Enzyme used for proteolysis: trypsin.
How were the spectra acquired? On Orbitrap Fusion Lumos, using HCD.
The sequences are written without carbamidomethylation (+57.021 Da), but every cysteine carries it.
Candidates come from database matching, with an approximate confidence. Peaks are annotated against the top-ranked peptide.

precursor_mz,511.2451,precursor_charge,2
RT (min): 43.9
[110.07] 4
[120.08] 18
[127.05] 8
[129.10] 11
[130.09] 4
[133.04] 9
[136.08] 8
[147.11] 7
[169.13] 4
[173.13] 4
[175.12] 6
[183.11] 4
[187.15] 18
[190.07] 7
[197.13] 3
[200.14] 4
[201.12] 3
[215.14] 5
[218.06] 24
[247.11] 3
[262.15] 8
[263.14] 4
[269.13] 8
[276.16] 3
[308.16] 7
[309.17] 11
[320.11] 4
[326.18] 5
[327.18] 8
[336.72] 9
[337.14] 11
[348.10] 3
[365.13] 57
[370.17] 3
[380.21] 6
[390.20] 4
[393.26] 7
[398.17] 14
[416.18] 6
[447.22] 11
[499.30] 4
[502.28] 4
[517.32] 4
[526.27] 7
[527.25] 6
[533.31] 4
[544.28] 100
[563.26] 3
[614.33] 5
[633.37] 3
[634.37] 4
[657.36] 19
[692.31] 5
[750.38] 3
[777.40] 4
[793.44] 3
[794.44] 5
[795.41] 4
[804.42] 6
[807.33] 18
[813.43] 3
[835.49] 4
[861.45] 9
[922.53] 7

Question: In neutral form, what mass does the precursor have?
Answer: The expression (m/z − 1.00728) × 2 evaluates to 1020.476 Da.

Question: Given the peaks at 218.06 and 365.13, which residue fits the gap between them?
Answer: Gap: 147.07 | Match: phenylalanine (F) | Residue mass: 147.07

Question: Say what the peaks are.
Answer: 147.11 (y1 +K) | 276.16 (y2 +E) | 390.20 (y3 +N) | 447.22 (y4 +G) | 544.28 (y5 +P) | 657.36 (y6 +L) | 804.42 (y7 +F) | 861.45 (y8 +G) | 218.06 (b2 +CG) | 365.13 (b3 +F) | 129.10 (y1-H2O) | 130.09 (y1-NH3) | 526.27 (y5-H2O) | 527.25 (y5-NH3) | 133.04 (a1) | 190.07 (a2) | 337.14 (a3) | 269.13 (internal-PGN) | 398.17 (internal-PGNE) | 120.08 (imm(F))

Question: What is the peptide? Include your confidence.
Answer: CGFLPGNEK (99%)

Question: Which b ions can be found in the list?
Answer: b2 and b3.

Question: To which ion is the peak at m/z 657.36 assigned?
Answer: The peak at m/z 657.36 is the ion y6, which here means the last 6 residues (LPGNEK), charge 1+.

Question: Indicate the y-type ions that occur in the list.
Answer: y1, y2, y3, y4, y5, y6, y7 and y8.